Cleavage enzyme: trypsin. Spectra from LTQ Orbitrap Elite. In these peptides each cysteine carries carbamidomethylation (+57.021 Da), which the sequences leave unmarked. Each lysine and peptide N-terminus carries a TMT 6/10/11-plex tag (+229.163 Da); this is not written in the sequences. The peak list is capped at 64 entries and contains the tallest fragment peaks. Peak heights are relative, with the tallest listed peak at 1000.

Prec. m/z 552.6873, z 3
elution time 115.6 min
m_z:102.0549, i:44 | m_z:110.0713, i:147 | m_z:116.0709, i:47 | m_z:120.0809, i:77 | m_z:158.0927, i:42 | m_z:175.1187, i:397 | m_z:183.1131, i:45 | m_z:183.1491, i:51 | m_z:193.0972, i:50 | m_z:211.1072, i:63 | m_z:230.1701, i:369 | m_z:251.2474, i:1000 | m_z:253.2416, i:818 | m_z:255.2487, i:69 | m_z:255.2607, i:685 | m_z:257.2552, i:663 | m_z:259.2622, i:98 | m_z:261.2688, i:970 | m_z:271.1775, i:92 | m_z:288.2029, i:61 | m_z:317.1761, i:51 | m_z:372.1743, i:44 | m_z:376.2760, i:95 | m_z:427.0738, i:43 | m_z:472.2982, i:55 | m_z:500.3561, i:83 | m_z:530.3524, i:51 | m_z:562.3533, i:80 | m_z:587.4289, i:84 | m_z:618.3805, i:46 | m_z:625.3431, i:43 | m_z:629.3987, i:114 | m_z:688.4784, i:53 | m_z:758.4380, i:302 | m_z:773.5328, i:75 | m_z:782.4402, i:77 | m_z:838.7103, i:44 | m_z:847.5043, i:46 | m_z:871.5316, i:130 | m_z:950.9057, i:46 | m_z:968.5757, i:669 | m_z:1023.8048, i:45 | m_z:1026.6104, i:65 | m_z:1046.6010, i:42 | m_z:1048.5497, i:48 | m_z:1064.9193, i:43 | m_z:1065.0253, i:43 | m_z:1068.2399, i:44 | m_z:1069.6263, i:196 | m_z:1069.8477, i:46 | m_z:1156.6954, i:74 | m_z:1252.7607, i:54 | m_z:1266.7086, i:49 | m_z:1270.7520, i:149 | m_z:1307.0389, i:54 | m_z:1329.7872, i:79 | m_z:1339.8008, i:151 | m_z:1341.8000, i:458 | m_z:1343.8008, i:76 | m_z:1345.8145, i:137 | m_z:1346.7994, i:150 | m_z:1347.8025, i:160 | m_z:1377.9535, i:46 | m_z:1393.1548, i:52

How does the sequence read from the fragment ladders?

For the precursor at m/z 552.6873 in charge state 3+, the neutral mass is 1655.040 Da.

From the C-terminus, the y series, with water plus one proton (19.018) as its origin:
y1 175.1187: +156.1009 = R
y2 288.2029: +113.0842 = L/I
y4 500.3561: +212.1532 = a mass that would fit L/I + V
y5 629.3987: +129.0426 = E
y6 758.4380: +129.0393 = E
y7 871.5316: +113.0936 = L/I
y8 968.5757: +97.0441 = P
y9 1069.6263: +101.0506 = T
Gap between the last y ion and the whole peptide (MH+): 586.42 = K(+229.16) with the terminal +229.16

In the b series, reading runs from the N-terminus and begins at a proton (1.007):
b1 587.4289: +586.4216 = K(+229.16) with the terminal +229.16
b2 688.4784: +101.0495 = T
b? 1156.6954: +468.2170 = a gap, left open

From these steps alone: KTPLEE<212.1532>LR. Read L as L or I.

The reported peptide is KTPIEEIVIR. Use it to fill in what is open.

Gap 212.1532 -> IV (212.152)
Peptide mass: 1655.039 Da (calculated).

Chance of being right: 0.99
Peak annotations: 175.1187 -> y1, 288.2029 -> y2, 500.3561 -> y4, 629.3987 -> y5, 758.4380 -> y6, 871.5316 -> y7, 968.5757 -> y8, 1069.6263 -> y9, 587.4289 -> b1, 688.4784 -> b2, 1156.6954 -> b6, 158.0927 -> y1-17, 271.1775 -> y2-17, 1252.7607 -> b7-17, 372.1743 -> internal IEE, 102.0549 -> imm(E), 230.1701 -> cleaved tag